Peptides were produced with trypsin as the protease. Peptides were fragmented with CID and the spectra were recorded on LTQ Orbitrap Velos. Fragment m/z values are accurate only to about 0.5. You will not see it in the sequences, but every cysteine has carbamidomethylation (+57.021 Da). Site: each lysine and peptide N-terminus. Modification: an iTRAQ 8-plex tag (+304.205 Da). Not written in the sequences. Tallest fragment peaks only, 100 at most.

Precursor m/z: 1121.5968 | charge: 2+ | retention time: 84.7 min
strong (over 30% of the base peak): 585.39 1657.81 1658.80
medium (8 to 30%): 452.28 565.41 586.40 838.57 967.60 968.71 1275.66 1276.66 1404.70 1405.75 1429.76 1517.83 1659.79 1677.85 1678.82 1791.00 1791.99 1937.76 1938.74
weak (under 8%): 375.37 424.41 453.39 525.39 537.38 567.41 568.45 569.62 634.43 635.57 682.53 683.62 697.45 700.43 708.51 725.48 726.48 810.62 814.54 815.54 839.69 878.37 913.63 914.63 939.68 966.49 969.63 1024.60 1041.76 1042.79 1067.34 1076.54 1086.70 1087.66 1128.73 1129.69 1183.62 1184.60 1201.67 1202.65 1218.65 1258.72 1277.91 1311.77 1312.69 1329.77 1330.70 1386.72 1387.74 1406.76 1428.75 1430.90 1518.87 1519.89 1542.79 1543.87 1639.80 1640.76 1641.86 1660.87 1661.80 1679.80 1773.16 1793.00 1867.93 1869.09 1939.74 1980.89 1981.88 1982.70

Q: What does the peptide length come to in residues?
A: 16 residues long.

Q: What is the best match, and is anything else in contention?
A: {"FLCLEFSQVNDPLISR": 0.99}

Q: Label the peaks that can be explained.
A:
- 424.41: a1
- 452.28: b1
- 453.39: b1 M+1
- 537.38: a2
- 565.41: b2
- 567.41: y5-H2O
- 585.39: y5
- 586.40: y5 M+1
- 697.45: a3
- 700.43: y6
- 725.48: b3
- 726.48: b3 M+1
- 810.62: a4
- 814.54: y7
- 815.54: y7 M+1
- 838.57: b4
- 839.69: b4 M+1
- 913.63: y8
- 914.63: y8 M+1
- 939.68: a5
- 967.60: b5
- 968.71: b5 M+1
- 1024.60: y9-NH3
- 1128.73: y10
- 1183.62: b7-H2O
- 1201.67: b7
- 1202.65: b7 M+1
- 1275.66: y11
- 1276.66: y11 M+1
- 1311.77: b8-H2O
- 1329.77: b8
- 1330.70: b8 M+1
- 1386.72: y12-H2O
- 1404.70: y12
- 1405.75: y12 M+1
- 1428.75: b9
- 1429.76: b9 M+1
- 1517.83: y13
- 1518.87: y13 M+1
- 1542.79: b10
- 1639.80: b11-H2O
- 1640.76: b11-NH3
- 1641.86: b11-NH3 M+1
- 1657.81: b11
- 1658.80: b11 M+1
- 1677.85: y14
- 1678.82: y14 M+1
- 1791.00: y15
- 1791.99: y15 M+1
- 1867.93: b13
- 1869.09: b13 M+1

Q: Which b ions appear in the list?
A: b1, b2, b3, b4, b5, b7, b8, b9, b10, b11 and b13.

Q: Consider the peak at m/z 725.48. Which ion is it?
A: m/z 725.48 is identified as b3, representing the first 3 residues (FLC), charge 1+.

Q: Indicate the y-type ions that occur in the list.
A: y5, y6, y7, y8, y10, y11, y12, y13, y14 and y15.

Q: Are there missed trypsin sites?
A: No missed sites.